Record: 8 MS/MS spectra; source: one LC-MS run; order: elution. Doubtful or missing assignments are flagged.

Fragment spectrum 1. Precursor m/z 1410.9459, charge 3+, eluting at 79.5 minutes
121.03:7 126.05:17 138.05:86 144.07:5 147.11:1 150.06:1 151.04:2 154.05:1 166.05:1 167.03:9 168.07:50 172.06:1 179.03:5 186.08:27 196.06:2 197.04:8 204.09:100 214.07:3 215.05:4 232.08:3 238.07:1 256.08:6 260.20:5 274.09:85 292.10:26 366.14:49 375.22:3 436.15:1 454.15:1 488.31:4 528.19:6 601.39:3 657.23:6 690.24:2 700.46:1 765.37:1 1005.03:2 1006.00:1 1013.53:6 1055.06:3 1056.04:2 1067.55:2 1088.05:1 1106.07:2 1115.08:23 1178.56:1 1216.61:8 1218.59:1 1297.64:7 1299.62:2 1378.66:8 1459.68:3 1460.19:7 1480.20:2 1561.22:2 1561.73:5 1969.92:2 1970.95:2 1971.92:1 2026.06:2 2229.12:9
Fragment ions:
147.11	y1
260.20	y2
375.22	y3
488.31	y4
601.39	y5
700.46	y6
765.37	b7
138.05	oxonium HexNAc fragment
144.07	oxonium HexNAc fragment
168.07	oxonium HexNAc-2H2O
186.08	oxonium HexNAc-H2O
204.09	oxonium HexNAc
274.09	oxonium NeuAc-H2O
292.10	oxonium NeuAc
366.14	oxonium HexHexNAc
528.19	oxonium Hex2HexNAc
657.23	oxonium HexHexNAcNeuAc
1013.53	Y0^2
1115.08	Y1^2
1216.61	Y2^2
1297.64	Y3^2
1378.66	Y4^2
1459.68	Y5^2
2026.06	Y0
2229.12	Y1
1460.19	Y5^2 isotope
Peptide: SLYSGKEN(HexNAc4Hex5NeuAc2)TTNMVILDIK
Reliability: 0.90
Elemental formula: C172H284N28O91S
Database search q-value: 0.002
Protein match: Alpha-2-macroglobulin (A0A8P4K7D0)

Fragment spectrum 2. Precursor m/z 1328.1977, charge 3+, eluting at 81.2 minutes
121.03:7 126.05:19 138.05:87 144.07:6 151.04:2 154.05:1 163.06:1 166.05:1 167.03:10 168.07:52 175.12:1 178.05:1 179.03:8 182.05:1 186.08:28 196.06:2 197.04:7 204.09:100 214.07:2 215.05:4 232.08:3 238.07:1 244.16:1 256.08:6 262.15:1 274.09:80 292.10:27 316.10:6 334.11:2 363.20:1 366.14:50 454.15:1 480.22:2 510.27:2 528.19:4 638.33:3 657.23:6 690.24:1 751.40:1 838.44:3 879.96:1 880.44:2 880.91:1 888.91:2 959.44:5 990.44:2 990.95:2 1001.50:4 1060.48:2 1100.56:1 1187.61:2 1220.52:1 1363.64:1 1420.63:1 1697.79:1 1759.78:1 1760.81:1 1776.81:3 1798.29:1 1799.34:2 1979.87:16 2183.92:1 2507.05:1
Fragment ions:
175.12	y1
262.15	y2
363.20	y3
510.27	y4
638.33	y5
751.40	y6
838.44	y7
1001.50	y8
1100.56	y9
1187.61	y10
138.05	oxonium HexNAc fragment
144.07	oxonium HexNAc fragment
168.07	oxonium HexNAc-2H2O
186.08	oxonium HexNAc-H2O
204.09	oxonium HexNAc
274.09	oxonium NeuAc-H2O
292.10	oxonium NeuAc
366.14	oxonium HexHexNAc
528.19	oxonium Hex2HexNAc
657.23	oxonium HexHexNAcNeuAc
888.91	Y0^2
990.44	Y1^2
1776.81	Y0
1979.87	Y1
2507.05	Y4
Peptide: SEN(HexNAc4Hex5NeuAc2)GSDSVYSLQFTSR isolated at M+1
Reliability: 0.90
Elemental formula: C158H249N27O91
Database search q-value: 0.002
Protein match: Cystatin kininogen-type domain-containing protein (kng1, A0A8P4KQN8)

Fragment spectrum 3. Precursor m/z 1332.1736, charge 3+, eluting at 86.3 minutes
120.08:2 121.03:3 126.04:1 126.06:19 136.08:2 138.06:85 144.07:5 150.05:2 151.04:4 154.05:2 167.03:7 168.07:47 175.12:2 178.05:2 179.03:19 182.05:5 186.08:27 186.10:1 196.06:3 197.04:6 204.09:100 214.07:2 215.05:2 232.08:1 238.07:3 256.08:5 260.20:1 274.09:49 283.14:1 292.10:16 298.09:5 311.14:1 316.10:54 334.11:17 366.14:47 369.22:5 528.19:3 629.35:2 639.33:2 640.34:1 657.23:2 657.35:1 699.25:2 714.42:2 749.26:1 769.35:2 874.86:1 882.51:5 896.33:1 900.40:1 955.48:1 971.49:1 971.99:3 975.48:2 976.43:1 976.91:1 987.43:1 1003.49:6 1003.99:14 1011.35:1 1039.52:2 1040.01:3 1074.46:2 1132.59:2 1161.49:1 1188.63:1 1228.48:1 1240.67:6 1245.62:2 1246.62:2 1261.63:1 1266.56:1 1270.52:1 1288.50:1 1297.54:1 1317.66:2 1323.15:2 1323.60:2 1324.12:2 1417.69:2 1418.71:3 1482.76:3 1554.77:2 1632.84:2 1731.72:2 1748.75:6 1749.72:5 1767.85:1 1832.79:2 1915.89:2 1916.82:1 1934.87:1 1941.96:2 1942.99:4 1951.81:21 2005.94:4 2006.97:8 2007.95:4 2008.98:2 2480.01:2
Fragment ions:
769.35	y6
900.40	y7
987.43	y8
1074.46	y9
1161.49	y10
311.14	b2
283.14	a2
138.06	oxonium HexNAc fragment
144.07	oxonium HexNAc fragment
168.07	oxonium HexNAc-2H2O
186.08	oxonium HexNAc-H2O
204.09	oxonium HexNAc
274.09	oxonium NeuAc-H2O
292.10	oxonium NeuAc
366.14	oxonium HexHexNAc
528.19	oxonium Hex2HexNAc
657.23	oxonium HexHexNAcNeuAc
874.86	Y0^2
1748.75	Y0
1951.81	Y1
120.08	immonium F
136.08	immonium Y
Peptide: YFYN(HexNAc5Hex4NeuAc2)SSSMSC(cam)EVFK
Reliability: 0.90
Elemental formula: C164H248N24O86S2
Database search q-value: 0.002
Protein match: Protein AMBP (LOC127370529, A0A8P4GKL5)

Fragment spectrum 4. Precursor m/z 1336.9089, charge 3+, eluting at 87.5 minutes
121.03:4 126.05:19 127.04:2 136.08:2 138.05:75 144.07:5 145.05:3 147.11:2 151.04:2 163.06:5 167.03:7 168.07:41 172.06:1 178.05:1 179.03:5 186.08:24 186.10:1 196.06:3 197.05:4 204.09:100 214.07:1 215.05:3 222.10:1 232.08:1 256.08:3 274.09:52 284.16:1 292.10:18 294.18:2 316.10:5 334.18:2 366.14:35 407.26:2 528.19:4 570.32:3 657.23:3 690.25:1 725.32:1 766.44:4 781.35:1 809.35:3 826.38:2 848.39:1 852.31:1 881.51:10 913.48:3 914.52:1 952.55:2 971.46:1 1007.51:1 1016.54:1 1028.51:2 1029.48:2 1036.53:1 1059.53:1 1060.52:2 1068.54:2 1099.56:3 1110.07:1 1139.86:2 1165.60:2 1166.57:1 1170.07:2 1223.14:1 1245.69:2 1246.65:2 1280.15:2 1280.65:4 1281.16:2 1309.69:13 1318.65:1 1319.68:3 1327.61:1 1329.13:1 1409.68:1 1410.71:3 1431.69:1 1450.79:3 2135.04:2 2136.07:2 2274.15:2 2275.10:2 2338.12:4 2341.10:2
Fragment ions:
147.11	y1
294.18	y2
407.26	y3
570.32	y4
766.44	y6
913.48	y7
1028.51	y8
1099.56	y9
1309.69	y11
1410.71	y12
334.18	b3
725.32	b6
826.38	b7
1036.53	b9
1245.69	y11-CH4SO
809.35	b7-NH3
138.05	oxonium HexNAc fragment
144.07	oxonium HexNAc fragment
168.07	oxonium HexNAc-2H2O
186.08	oxonium HexNAc-H2O
204.09	oxonium HexNAc
274.09	oxonium NeuAc-H2O
292.10	oxonium NeuAc
366.14	oxonium HexHexNAc
528.19	oxonium Hex2HexNAc
657.23	oxonium HexHexNAcNeuAc
2135.04	Y0
2338.12	Y1
136.08	immonium Y
Peptide: AVYYN(HexNAc3Hex6NeuAc1)NTPIADM(ox)PVYLFK isolated at M+1
Reliability: 0.90
Elemental formula: C172H263N25O81S
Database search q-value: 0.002

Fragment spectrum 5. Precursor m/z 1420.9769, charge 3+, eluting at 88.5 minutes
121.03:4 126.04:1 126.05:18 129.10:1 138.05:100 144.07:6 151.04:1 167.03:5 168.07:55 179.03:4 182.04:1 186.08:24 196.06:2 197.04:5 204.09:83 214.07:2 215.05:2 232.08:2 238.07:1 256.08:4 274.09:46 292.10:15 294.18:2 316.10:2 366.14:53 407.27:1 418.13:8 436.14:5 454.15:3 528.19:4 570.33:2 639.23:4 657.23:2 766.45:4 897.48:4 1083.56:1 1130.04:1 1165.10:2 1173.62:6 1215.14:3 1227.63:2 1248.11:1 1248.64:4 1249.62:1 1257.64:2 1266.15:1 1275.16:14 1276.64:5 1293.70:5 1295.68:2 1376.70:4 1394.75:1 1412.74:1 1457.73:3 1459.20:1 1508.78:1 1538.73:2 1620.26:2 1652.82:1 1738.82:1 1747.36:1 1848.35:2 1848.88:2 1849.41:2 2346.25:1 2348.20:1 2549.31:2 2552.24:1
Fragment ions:
294.18	y2
407.27	y3
570.33	y4
766.45	y6
897.48	y7
1083.56	y9
1293.70	y11
1394.75	y12
1508.78	y13
129.10	y1-H2O
1276.64	y11-NH3
138.05	oxonium HexNAc fragment
144.07	oxonium HexNAc fragment
168.07	oxonium HexNAc-2H2O
186.08	oxonium HexNAc-H2O
204.09	oxonium HexNAc
274.09	oxonium NeuAc-H2O
292.10	oxonium NeuAc
366.14	oxonium HexHexNAc
528.19	oxonium Hex2HexNAc
657.23	oxonium HexHexNAcNeuAc
1173.62	Y0^2
1275.16	Y1^2
1376.70	Y2^2
1457.73	Y3^2
1538.73	Y4^2
2346.25	Y0
2549.31	Y1
Peptide: VKAVYYN(HexNAc4Hex5NeuAc1)NTPIADMPVYLFK isolated at M+1
Reliability: 0.90
Elemental formula: C185H287N29O82S
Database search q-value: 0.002

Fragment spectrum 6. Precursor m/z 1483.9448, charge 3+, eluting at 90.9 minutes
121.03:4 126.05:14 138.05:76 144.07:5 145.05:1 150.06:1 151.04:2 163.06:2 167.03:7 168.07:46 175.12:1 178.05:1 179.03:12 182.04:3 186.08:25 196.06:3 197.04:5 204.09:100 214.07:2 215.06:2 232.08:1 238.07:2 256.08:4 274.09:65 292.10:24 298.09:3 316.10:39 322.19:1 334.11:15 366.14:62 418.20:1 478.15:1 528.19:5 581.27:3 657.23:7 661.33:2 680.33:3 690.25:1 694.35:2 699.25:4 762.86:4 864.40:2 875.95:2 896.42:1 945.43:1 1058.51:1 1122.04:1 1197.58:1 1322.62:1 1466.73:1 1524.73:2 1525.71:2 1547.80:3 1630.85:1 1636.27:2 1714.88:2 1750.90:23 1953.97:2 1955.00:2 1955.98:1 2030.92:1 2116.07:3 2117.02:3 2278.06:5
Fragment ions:
175.12	y1
418.20	y3
581.27	y4
680.33	y5
661.33	y11^2
138.05	oxonium HexNAc fragment
144.07	oxonium HexNAc fragment
168.07	oxonium HexNAc-2H2O
186.08	oxonium HexNAc-H2O
204.09	oxonium HexNAc
274.09	oxonium NeuAc-H2O
292.10	oxonium NeuAc
366.14	oxonium HexHexNAc
528.19	oxonium Hex2HexNAc
657.23	oxonium HexHexNAcNeuAc
875.95	Y1^2
1058.51	Y3^2
1547.80	Y0
1750.90	Y1
1953.97	Y2
2278.06	Y4
Peptide: LLPDN(HexNAc6Hex5NeuAc3)TTIVYNER
Reliability: 0.90
Elemental formula: C179H289N27O102
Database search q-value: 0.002
Protein match: Saxitoxin and tetrodotoxin-binding protein 1 (A0A8C4IPC3)

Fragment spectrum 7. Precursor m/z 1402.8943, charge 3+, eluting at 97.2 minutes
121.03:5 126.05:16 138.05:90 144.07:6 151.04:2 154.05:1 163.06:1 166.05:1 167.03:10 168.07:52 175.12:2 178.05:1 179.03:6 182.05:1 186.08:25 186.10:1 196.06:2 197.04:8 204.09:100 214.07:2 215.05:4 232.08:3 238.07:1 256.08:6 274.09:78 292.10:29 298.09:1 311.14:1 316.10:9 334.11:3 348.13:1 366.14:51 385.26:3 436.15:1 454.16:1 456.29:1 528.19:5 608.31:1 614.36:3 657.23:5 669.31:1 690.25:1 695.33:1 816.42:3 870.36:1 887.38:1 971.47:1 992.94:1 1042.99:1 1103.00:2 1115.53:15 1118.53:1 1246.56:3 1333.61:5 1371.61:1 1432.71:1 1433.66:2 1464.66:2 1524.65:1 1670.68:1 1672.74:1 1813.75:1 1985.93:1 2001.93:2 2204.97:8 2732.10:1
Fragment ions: no assignments
Peptide: no reliable match

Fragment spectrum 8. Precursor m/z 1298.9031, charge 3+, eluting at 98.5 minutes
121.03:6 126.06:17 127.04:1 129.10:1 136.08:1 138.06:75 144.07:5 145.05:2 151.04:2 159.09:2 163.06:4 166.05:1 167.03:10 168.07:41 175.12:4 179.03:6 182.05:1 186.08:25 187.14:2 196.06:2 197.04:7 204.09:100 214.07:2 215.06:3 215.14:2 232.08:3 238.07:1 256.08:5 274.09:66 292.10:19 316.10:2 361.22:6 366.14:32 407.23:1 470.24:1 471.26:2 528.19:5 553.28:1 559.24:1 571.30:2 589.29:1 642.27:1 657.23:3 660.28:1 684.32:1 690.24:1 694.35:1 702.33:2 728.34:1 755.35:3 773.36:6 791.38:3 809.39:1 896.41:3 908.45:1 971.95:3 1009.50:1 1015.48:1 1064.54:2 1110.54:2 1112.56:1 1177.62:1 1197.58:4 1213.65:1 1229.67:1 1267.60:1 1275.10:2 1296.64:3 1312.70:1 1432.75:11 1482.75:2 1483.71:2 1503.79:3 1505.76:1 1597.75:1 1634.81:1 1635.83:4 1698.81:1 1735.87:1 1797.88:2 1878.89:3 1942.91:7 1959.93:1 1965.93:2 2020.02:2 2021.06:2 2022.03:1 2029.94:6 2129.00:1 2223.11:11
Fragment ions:
175.12	y1
361.22	y3
1229.67	y12
215.14	b2
791.38	b7
470.24	b4-H2O
702.33	b6-H2O
773.36	b7-H2O
187.14	a2
138.06	oxonium HexNAc fragment
144.07	oxonium HexNAc fragment
168.07	oxonium HexNAc-2H2O
186.08	oxonium HexNAc-H2O
204.09	oxonium HexNAc
274.09	oxonium NeuAc-H2O
292.10	oxonium NeuAc
366.14	oxonium HexHexNAc
528.19	oxonium Hex2HexNAc
657.23	oxonium HexHexNAcNeuAc
2020.02	Y0
2223.11	Y1
159.09	immonium W
Peptide: TLSWTMAPSALGVMN(HexNAc3Hex6NeuAc1)VSVR isolated at M+2
Reliability: 0.90
Elemental formula: C159H262N28O79S2
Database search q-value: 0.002

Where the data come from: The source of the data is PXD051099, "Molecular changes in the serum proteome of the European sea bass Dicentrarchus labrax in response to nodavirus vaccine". The sample originates from Dicentrarchus labrax. The study characterises the serum proteome of European sea bass by shotgun proteomics and compares serum from fish vaccinated against red-spotted grouper nervous necrosis nodavirus (RGNNV) with serum from unvaccinated fish. The sample: material: blood serum. The enzyme used for digestion was trypsin. Mass spectrometer: Orbitrap Exploris 480.